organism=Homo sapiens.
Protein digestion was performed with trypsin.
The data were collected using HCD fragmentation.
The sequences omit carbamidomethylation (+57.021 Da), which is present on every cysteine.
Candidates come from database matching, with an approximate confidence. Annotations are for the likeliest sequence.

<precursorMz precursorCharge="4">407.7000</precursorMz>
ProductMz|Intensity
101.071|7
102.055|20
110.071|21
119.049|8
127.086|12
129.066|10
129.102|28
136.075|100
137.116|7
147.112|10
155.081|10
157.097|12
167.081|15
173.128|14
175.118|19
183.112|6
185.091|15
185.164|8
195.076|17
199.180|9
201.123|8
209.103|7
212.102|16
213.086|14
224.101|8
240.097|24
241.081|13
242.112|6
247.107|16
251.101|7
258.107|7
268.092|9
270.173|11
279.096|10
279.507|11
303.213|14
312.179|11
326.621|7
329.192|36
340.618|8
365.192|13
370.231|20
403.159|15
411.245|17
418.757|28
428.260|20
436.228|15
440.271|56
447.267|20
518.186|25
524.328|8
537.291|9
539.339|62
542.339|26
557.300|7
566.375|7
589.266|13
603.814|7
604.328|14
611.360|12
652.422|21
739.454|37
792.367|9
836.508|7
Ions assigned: 136.08: Imm-Y, 539.34: y4+, 440.27: y3+, 739.45: y6+, 418.76: y7++, 129.10: y1-H2O+, 110.07: Imm-H, 652.42: y5+, 370.23: y6++, 447.27: y8++, 102.06: Imm-E, 185.09: internal PS, 167.08: internal PS-H2O, 213.09: a2+, 173.13: internal SI-CO, 303.21: y2+, 241.08: b2+, 127.09: internal GP-CO, 157.10: internal PS-CO, 270.17: y4++, 279.51: y7+++, 147.11: y1+, 279.10: internal YD, 155.08: internal GP, 224.10: internal SGP-H2O, 201.12: internal SI, 251.10: internal YD-CO, 603.81: y11-H2O++, 101.07: Imm-Q, 836.51: y7+, 183.11: internal SI-H2O, 242.11: internal SGP
Top candidate: (pyro)-QEYDESGPSIVHRK [fairly confident]
Modifications: cyclisation to pyroglutamate on the N-terminus | Formula: C70H106N20O25 | Calculated monoisotopic mass: 1626.7638 Da | Mass error: +4.4 ppm | Explained intensity: 60% | Neutral mass: 1626.771 Da | Residues whose order the peaks leave open: Q1-E2, Y3-S6